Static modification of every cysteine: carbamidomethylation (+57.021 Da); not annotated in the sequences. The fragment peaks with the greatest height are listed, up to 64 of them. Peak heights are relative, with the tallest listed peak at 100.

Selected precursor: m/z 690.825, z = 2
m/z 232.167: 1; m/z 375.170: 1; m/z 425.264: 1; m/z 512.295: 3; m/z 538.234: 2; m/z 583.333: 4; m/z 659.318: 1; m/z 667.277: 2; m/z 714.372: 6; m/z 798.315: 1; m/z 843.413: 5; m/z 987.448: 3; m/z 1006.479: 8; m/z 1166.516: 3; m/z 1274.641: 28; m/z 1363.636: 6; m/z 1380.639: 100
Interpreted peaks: 425.264 = y3; 512.295 = y4; 583.333 = y5; 714.372 = y6; 843.413 = y7; 1006.479 = y8; 1166.516 = y9; 375.170 = b2; 538.234 = b3; 667.277 = b4; 798.315 = b5; 1380.639 = parent
Candidates:
1. K[+86.0368]CYEMASHLR (very likely)
Share of listed intensity explained: 78% | Bond coverage: 7 of 9 | Protein: Profilin-1 (Pfn1, P62962) | Position in protein: 127-136 | Protein's organism: Mus musculus | Measured neutral mass: 1379.635 Da | Order not fixed by the main ion series: H8-R10

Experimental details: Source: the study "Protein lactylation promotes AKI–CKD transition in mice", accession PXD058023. Sample: Mus musculus. Sample details: material: kidney. The protein sample was treated with trypsin for digestion. MS instrument: timsTOF Pro. Processing: isotope clusters collapsed and converted to charge 1; other peaks left as measured.